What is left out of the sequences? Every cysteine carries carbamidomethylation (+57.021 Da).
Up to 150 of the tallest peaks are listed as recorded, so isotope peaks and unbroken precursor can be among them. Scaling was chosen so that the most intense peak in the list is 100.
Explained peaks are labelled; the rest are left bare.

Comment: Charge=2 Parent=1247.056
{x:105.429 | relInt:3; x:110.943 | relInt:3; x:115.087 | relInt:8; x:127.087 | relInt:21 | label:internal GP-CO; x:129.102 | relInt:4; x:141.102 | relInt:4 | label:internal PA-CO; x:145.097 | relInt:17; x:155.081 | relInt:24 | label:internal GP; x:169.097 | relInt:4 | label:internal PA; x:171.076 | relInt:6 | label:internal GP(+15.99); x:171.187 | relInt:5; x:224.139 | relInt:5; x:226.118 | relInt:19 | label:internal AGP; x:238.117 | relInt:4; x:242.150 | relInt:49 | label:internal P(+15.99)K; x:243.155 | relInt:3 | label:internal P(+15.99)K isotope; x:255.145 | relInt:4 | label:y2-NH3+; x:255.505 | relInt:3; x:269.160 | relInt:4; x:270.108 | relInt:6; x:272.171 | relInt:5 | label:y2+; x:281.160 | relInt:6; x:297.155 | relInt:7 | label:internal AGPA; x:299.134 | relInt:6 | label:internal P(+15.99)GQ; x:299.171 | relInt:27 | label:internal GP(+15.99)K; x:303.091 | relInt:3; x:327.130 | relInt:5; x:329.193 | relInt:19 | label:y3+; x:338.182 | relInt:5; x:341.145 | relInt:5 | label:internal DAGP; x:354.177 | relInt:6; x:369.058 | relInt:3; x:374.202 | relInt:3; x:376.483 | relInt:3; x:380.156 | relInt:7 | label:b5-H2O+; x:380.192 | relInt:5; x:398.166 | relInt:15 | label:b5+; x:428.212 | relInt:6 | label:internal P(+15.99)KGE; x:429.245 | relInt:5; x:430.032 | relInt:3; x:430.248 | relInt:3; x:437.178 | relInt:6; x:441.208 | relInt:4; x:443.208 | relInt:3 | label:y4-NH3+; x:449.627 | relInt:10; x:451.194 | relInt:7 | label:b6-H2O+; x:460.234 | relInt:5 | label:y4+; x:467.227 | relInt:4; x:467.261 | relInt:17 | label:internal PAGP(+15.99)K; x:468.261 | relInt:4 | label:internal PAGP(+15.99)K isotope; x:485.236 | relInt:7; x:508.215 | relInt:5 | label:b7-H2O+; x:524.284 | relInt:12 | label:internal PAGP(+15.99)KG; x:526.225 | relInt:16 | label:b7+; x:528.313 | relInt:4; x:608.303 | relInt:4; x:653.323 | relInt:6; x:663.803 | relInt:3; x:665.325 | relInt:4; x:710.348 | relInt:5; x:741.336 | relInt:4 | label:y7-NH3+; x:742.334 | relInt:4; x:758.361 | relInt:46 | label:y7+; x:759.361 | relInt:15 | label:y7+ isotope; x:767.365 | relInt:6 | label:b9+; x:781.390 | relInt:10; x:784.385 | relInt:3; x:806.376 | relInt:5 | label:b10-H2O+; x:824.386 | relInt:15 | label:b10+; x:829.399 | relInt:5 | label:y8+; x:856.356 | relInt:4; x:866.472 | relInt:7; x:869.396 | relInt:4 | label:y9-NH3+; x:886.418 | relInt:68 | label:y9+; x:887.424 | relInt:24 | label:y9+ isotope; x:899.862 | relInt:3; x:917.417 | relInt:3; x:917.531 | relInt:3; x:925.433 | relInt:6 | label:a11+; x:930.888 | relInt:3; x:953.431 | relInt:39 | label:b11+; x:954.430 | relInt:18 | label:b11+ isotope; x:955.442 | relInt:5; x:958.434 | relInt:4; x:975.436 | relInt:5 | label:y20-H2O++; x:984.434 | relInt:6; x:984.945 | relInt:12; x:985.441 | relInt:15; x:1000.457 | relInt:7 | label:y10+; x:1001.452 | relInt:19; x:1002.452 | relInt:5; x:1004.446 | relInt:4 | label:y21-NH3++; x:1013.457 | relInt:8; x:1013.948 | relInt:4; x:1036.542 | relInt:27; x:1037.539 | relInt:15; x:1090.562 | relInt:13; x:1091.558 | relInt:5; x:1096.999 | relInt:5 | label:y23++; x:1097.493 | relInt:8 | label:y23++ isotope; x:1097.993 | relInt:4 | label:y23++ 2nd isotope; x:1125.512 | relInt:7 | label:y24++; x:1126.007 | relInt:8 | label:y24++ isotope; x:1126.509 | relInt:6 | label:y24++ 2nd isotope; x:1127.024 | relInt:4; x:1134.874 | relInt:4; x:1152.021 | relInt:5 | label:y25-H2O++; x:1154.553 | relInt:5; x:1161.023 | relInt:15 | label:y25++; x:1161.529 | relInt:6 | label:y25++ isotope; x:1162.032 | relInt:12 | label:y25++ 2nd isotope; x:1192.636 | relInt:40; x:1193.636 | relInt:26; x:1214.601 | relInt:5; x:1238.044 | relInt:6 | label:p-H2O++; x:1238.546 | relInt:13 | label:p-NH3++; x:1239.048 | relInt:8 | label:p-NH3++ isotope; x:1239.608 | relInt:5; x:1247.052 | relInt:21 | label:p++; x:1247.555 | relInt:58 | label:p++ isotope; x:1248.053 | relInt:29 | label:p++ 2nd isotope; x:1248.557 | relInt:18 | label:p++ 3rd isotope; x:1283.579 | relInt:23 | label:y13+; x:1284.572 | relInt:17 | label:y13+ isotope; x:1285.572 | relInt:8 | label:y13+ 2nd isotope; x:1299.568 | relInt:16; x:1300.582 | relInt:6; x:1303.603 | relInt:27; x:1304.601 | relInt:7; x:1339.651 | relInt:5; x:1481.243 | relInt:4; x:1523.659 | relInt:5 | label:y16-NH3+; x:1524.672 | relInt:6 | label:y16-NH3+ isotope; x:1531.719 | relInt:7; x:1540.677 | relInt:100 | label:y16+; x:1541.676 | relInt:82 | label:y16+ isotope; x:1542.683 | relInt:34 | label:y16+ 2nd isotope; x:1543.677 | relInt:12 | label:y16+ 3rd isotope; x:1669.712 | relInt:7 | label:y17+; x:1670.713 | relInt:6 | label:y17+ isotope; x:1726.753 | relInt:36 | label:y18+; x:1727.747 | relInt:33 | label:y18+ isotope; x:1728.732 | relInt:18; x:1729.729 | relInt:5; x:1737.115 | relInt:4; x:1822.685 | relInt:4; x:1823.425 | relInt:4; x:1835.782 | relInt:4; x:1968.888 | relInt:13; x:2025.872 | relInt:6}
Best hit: GDAGPAGP(+15.99)KGEP(+15.99)GSPGENGAP(+15.99)GQMGPR
ID confidence: 40%
Close rivals: GDAGPAGP(+15.99)KGEPGSP(+15.99)GENGAP(+15.99)GQMGPR (confidence 35%)
Precursor neutral mass: 2492.097 Da

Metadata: Taxon: Homo sapiens. Sample conditions: material: Dupuytren's nodule explant tissue; clinical group: Dupuytren's disease. Digestion was done with trypsin. Recorded on Q Exactive.